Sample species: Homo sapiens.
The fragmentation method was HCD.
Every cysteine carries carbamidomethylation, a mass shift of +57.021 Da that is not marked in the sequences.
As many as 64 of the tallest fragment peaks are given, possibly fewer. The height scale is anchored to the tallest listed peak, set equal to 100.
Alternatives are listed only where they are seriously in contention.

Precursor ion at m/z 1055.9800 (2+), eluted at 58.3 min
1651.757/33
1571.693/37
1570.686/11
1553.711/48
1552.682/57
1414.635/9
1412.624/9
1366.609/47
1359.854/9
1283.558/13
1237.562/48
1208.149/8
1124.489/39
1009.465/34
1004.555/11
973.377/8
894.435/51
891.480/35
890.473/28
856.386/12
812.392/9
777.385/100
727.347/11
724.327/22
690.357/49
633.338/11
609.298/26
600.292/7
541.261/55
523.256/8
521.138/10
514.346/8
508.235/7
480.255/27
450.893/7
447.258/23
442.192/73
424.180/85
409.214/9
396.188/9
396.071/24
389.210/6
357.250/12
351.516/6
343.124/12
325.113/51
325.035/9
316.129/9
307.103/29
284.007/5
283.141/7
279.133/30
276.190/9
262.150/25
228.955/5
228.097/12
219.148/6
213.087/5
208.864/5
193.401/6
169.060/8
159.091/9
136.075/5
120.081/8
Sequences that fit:
1. [+42.0106]-SGSSVVWELDDGLDEAFSR (99%)
Modifications: acetylation on the N-terminus
Elemental formula: C91H135N23O35
Theoretical neutral mass: 2109.9491 Da
Explained intensity: 44%
Protein's organism: Homo sapiens
Residues whose order the peaks leave open: S1-V5, G12-L13, S18-R19
Peak labels:
  120.081 Imm-F
  159.091 Imm-W
  169.060 b2-18
  262.150 y2
  316.129 int WE
  343.124 b4-18
  409.214 y3
  442.192 b5-18
  480.255 y4
  541.261 b6-18
  609.298 y5
  724.327 y6
  727.347 b7-18
  856.386 b8-18
  894.435 y8
  1009.465 y9
  1124.489 y10
  1237.562 y11
  1366.609 y12
  1552.682 y13
  1651.757 y14